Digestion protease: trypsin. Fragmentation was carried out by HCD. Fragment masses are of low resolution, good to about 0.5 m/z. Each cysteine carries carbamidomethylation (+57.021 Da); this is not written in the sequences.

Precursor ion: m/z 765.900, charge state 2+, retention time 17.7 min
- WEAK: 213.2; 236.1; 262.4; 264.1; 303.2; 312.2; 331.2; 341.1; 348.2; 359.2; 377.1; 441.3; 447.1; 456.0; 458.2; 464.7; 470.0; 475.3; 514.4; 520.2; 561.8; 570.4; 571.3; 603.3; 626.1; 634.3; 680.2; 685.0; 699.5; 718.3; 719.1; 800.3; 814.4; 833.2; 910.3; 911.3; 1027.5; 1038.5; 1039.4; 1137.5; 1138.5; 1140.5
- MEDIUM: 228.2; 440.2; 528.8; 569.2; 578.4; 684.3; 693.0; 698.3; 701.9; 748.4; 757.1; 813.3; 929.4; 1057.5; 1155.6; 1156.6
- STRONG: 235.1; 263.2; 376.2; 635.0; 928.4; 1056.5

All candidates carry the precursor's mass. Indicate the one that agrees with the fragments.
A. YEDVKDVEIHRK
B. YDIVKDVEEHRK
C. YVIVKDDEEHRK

Option C. The number of matched b and y ions is 5 for A, 8 for B and 20 for C.

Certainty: 0.99
Peak identities: 263.2: b2, 235.1: a2, 376.2: b3, 635.0: y10++, 928.4: y7, 1056.5: y8, 1155.6: y9, 578.4: y9++, 528.8: y8++, 757.1: precursor-H2O++, 440.2: y3, 813.3: y6, 1057.5: y8 isotope, 698.3: y5, 1156.6: y9 isotope, 929.4: y7 isotope, 569.2: y4, 693.0: b11++, 377.1: b3 isotope, 303.2: y2, 475.3: b4, 718.3: b6, 441.3: y3 isotope, 911.3: y7-NH3, 910.3: y7-H2O, 1039.4: y8-NH3, 814.4: y6 isotope, 699.5: y5 isotope, 464.7: y7++, 1038.5: y8-H2O, 719.1: b6 isotope, 1137.5: y9-H2O, 603.3: b5, 348.2: a3